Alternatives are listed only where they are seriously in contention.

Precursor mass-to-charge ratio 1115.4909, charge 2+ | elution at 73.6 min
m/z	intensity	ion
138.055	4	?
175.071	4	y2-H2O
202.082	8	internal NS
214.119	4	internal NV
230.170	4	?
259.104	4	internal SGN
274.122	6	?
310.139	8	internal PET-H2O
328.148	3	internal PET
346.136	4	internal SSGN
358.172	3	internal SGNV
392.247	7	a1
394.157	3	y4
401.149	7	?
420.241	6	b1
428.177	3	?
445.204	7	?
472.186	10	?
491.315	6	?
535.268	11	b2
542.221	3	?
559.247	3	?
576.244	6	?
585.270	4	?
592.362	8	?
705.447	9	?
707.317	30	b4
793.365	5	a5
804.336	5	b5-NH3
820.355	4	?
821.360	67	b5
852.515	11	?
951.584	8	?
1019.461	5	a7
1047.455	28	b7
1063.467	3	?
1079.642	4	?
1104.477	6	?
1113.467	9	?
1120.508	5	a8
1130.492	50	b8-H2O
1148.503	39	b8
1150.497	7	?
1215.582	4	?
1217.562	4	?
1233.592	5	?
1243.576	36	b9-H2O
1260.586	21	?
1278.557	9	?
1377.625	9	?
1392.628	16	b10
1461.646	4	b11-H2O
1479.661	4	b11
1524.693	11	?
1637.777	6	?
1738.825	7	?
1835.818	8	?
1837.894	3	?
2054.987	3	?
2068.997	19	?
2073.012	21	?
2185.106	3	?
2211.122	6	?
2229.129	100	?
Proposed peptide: (tmtpro)-DDGDNPETIMSSGNVNSSS [99%]
Molecular formula: C81[13C]7H141N23[15N]2O40S; Precursor error: +0.4 ppm; Matched intensity: 49%; Backbone bonds with an ion: 9 of 18; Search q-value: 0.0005; Precursor neutral mass: 2228.967 Da; Residues whose order the peaks leave open: G3-D4, P6-E7, I9-M10, S12-V15, N16-S19

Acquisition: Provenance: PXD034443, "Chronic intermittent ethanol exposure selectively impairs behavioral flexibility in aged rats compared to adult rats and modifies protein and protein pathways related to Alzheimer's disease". The sample material stems from Rattus norvegicus. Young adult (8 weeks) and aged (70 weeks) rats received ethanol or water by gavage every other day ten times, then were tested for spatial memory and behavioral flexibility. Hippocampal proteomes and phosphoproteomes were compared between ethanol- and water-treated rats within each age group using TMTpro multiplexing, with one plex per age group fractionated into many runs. Conditions of this sample: material: hippocampus; time: young adult (8 weeks old at start); tmt mix: ethanol gavage and water gavage rats; fraction: 1. Peptides were produced with trypsin as the protease. Instrument for these spectra: Q Exactive HF.